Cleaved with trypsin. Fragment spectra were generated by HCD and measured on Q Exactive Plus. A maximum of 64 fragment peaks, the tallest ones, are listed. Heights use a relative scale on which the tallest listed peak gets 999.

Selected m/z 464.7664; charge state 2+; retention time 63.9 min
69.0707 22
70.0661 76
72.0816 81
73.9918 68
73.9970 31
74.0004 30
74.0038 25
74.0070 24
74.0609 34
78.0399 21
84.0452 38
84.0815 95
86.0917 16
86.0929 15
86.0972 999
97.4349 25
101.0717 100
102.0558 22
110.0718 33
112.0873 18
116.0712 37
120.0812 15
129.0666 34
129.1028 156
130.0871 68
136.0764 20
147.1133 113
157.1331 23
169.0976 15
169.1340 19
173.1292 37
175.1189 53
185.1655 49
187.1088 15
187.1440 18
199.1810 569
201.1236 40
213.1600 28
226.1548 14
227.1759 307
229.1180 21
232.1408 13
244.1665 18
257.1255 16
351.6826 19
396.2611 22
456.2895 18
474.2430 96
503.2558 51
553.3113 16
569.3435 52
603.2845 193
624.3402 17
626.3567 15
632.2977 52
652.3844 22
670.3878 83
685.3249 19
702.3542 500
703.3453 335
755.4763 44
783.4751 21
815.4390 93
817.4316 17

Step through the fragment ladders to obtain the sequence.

The neutral mass calculated from the precursor m/z 464.7664 and charge 2+ is 927.518 Da.

y ions in order from the C-terminus, measured from water plus a proton (19.018):
y1 175.1189: +156.1011 = R
y2 232.1408: +57.0219 = G
y4 474.2430: +242.1022 = perhaps N + Q (order unknown)
y5 603.2845: +129.0415 = E
y6 702.3542: +99.0697 = V
y7 815.4390: +113.0848 = L/I
Going from the last y ion to the whole peptide (MH+): 113.09 = L/I

Sequence with mass gaps: LLVE{242.1022}GR. Read L as L or I.

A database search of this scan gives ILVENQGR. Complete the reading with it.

242.1022 = NQ (calculated 242.102)
Calculated mass 927.514 Da; observed 927.518 Da.

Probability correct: 99%
Peak labels:
86.0972 → immonium L/I
199.1810 → a2
702.3542 → y6
227.1759 → b2
603.2845 → y5
101.0717 → immonium Q
474.2430 → y4
815.4390 → y7
72.0816 → immonium V
175.1189 → y1
185.1655 → int(LV-28)
201.1236 → int(VE-28)
84.0452 → immonium E-18
213.1600 → int(LV)
102.0558 → immonium E
229.1180 → int(VE)
685.3249 → y6-17
351.6826 → y6^2
112.0873 → immonium R-17
232.1408 → y2